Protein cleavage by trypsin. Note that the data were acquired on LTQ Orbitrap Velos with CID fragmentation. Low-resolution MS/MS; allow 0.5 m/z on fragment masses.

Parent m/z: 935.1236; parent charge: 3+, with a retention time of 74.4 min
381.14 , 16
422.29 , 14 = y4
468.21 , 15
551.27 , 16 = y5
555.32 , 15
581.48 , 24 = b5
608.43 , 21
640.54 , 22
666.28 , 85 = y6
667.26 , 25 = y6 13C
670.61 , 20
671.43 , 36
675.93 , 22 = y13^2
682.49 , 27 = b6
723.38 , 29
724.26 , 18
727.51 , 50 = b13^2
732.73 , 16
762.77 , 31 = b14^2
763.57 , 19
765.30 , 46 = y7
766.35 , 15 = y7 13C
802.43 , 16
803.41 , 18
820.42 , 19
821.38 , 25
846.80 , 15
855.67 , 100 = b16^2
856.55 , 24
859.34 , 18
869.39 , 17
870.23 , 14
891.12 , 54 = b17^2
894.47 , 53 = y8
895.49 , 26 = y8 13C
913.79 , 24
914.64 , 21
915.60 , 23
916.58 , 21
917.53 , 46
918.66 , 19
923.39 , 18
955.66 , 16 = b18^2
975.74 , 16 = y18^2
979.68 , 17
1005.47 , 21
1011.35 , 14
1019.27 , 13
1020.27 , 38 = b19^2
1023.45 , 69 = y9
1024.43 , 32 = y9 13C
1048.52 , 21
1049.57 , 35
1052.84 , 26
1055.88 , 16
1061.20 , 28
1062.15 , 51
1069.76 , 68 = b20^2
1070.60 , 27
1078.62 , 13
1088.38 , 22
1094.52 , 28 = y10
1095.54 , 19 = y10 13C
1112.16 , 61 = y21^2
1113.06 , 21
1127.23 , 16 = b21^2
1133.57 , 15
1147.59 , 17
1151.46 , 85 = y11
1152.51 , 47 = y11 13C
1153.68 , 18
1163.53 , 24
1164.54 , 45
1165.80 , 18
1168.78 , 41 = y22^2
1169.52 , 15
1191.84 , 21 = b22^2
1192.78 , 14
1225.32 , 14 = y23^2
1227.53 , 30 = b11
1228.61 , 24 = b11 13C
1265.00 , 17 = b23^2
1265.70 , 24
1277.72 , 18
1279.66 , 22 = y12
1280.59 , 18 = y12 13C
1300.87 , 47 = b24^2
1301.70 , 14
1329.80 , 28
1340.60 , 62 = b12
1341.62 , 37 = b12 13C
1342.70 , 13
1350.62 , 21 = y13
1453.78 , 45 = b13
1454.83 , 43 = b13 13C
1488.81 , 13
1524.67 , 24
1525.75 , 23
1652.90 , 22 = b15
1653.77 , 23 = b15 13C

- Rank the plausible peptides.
  LLQILTGDEDELLAQGAEEVDEM[Oxidation]AGK, probability 0.99

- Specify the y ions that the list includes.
  y4, y5, y6, y7, y8, y9, y10, y11, y12, y13, y18, y21, y22 and y23.

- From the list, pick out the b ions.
  b5, b6, b11, b12, b13, b14, b15, b16, b17, b18, b19, b20, b21, b22, b23 and b24.

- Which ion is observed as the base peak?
  The peak at m/z 855.67 comes from b16^2, that is, the first 16 residues (LLQILTGDEDELLAQG), charge 2+.